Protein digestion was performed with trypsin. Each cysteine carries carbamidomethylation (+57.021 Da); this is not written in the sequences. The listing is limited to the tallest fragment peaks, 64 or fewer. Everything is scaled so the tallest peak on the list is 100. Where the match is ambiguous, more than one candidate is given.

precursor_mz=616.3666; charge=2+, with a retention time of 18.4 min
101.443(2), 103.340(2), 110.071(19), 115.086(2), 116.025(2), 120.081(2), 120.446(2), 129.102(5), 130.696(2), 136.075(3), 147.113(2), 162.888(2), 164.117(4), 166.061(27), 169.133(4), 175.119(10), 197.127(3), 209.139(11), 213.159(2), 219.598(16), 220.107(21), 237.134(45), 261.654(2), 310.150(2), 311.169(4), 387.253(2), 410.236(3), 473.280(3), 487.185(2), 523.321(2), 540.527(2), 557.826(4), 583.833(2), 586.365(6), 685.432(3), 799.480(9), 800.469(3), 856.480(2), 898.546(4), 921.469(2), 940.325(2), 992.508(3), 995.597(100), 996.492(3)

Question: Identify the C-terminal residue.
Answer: Residue: arginine (R).

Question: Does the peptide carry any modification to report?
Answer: No.

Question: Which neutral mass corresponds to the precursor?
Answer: 1230.719 Da, which is the difference m/z − 1.00728 multiplied by 2.

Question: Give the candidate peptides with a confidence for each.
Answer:
1) VHPVNVLVAQR (prob. 0.99)

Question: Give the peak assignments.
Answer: y1 = 175.119, y4 = 473.280, y5 = 586.365, y6 = 685.432, y7 = 799.480, y8 = 898.546, y9 = 995.597, b2 = 237.134, a2 = 209.139, int(PV-CO) = 169.133, int(PV) = 197.127, int(VL) = 213.159, int(PVN) = 311.169, int(PVNV) = 410.236, int(PVNVL) = 523.321, Imm-H = 110.071

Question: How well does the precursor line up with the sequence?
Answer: Theory gives m/z 616.3671; the error is then -0.8 ppm.

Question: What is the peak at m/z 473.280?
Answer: What appears at m/z 473.280 is y4, namely the last 4 residues (VAQR), charge 1+.

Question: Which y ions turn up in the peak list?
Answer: y1, y4, y5, y6, y7, y8 and y9.